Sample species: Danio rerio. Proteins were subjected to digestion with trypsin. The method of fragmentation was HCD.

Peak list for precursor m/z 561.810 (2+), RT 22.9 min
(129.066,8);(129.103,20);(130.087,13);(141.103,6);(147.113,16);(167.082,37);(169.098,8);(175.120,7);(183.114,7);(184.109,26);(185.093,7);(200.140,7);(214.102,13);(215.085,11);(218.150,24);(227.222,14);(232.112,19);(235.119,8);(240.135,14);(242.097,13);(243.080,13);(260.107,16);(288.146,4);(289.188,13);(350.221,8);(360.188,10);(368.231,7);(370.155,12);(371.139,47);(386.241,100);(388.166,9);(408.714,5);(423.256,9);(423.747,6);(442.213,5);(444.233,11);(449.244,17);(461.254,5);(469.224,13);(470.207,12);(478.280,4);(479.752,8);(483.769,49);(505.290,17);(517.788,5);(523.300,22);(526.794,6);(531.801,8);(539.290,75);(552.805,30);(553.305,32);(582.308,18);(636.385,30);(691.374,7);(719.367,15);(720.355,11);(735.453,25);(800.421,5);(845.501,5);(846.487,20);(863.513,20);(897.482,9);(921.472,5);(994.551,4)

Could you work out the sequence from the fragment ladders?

Precursor neutral mass is 1121.605 Da (m/z 561.810, charge state 2+).

y ions: C-terminus first, starting mass water plus a proton (19.018):
y1 147.113: +128.095 = K
y2 218.150: +71.037 = A
y3 289.188: +71.038 = A
y4 386.241: +97.053 = P
y5 523.300: +137.059 = H
y6 636.385: +113.085 = L/I
y7 735.453: +99.068 = V
y8 863.513: +128.060 = Q
y9 994.551: +131.038 = M
From the last y ion up to MH+: 128.06 = Q

The b-ion series, read from the N-terminus, with a start of 1.007 (one proton):
b2 260.107: +259.100 = a gap that fits C + R, or M + Q (order open)
b3 388.166: +128.059 = Q

QMQVLHPAAK is the matched peptide, and its calculated mass is 1121.602 Da. Telling L from I takes more than these masses.

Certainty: 99%
Ion assignments:
386.241	y4
371.139	b3-NH3
553.305	precursor-H2O^2 isotope
552.805	precursor-H2O^2
636.385	y6
735.453	y7
218.150	y2
523.300	y5
863.513	y8
846.487	y8-NH3
129.103	y1-H2O
232.112	a2
582.308	b5-H2O
147.113	y1
260.107	b2
719.367	b6-H2O
240.135	int(PAA)
469.224	b4-H2O
243.080	b2-NH3
289.188	y3
242.097	b2-H2O
130.087	y1-NH3
370.155	b3-H2O
470.207	b4-NH3
444.233	b8-H2O^2
720.355	b6-NH3
360.188	b6-H2O^2
388.166	b3
169.098	int(PA)
479.752	b9-H2O^2
350.221	int(VLH)
235.119	int(HP)
200.140	y2-H2O
368.231	y7^2
423.747	y8-NH3^2
141.103	int(PA-CO)
408.714	b7-H2O^2
478.280	int(QVLH)
994.551	y9